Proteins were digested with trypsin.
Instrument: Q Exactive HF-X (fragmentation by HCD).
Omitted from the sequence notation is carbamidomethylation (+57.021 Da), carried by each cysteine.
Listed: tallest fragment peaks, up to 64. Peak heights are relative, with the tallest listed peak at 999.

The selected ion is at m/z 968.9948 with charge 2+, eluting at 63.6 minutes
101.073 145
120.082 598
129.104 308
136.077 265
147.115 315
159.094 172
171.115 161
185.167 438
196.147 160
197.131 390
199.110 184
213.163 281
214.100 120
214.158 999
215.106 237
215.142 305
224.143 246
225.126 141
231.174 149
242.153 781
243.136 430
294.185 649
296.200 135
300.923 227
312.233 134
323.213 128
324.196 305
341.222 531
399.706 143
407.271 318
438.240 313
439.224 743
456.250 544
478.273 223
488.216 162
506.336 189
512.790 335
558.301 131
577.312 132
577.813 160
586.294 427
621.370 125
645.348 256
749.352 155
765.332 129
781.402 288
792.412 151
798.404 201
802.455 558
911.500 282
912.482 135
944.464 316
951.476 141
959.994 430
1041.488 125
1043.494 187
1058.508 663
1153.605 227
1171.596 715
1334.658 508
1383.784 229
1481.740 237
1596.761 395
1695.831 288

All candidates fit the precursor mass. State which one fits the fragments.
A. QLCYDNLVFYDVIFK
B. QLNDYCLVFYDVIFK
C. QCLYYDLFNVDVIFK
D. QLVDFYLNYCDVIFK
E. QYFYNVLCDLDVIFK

D = QLVDFYLNYCDVIFK. Count the b and y ions that match: 7 for A, 7 for B, 5 for C, 16 for D and 5 for E.

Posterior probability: 99%
Fragment annotation: 147.115: y1, 294.185: y2, 407.271: y3, 506.336: y4, 621.370: y5, 781.402: y6, 944.464: y7, 1058.508: y8, 1171.596: y9, 1334.658: y10, 1481.740: y11, 1596.761: y12, 1695.831: y13, 242.153: b2, 341.222: b3, 456.250: b4, 129.104: y1-H2O, 1041.488: y8-NH3, 224.143: b2-H2O, 225.126: b2-NH3, 323.213: b3-H2O, 324.196: b3-NH3, 438.240: b4-H2O, 439.224: b4-NH3, 101.073: a1, 214.158: a2, 959.994: precursor-H2O(2+), 185.167: internal-LV-CO, 213.163: internal-LV, 215.106: internal-VD, 120.082: F immonium, 136.077: Y immonium